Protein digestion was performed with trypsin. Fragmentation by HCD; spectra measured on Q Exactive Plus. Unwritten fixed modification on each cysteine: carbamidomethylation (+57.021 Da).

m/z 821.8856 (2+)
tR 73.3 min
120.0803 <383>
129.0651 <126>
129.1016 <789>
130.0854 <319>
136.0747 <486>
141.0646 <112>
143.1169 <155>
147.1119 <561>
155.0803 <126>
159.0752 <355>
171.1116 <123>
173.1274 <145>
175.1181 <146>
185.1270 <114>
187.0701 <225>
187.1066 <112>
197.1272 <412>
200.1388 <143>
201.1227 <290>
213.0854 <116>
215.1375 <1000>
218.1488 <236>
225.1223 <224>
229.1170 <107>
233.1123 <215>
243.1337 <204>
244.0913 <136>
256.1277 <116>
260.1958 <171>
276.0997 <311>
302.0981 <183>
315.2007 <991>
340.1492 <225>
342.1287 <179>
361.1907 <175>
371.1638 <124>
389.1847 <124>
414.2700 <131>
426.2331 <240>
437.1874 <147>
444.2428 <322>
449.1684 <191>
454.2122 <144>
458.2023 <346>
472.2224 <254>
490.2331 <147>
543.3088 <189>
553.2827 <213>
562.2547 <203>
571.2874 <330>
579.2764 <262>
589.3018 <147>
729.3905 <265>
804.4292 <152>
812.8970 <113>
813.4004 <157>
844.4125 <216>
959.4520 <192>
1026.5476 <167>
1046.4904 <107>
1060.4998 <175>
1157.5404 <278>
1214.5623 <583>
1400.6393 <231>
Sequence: EIDAGPTN(+0.98)N(+0.98)WVEPAK
Posterior probability: 0.99
Calculated mass: 1641.7522 Da
Error: +2.7 ppm
Explained intensity: 58%
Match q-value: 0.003
Residues the ladder does not order: E1-I2, D3-A4
Ion assignments: internal AG at 129.0651 | y1-H2O at 129.1016 | y1-NH3 at 130.0854 | y1 at 147.1119 | internal GP at 155.0803 | internal DA-CO at 159.0752 | internal DA at 187.0701 | y2-H2O at 200.1388 | y2-NH3 at 201.1227 | a2 at 215.1375 | y2 at 218.1488 | b2-H2O at 225.1223 | internal ID at 229.1170 | b2 at 243.1337 | internal DAG at 244.0913 | internal GPT at 256.1277 | y3 at 315.2007 | b3-H2O at 340.1492 | y4-H2O at 426.2331 | y4 at 444.2428 | y5 at 543.3088 | y10 2+ at 579.2764 | y6 at 729.3905 | y7 at 844.4125 | y8 at 959.4520 | y9 at 1060.4998 | y10 at 1157.5404 | y11 at 1214.5623 | y13 at 1400.6393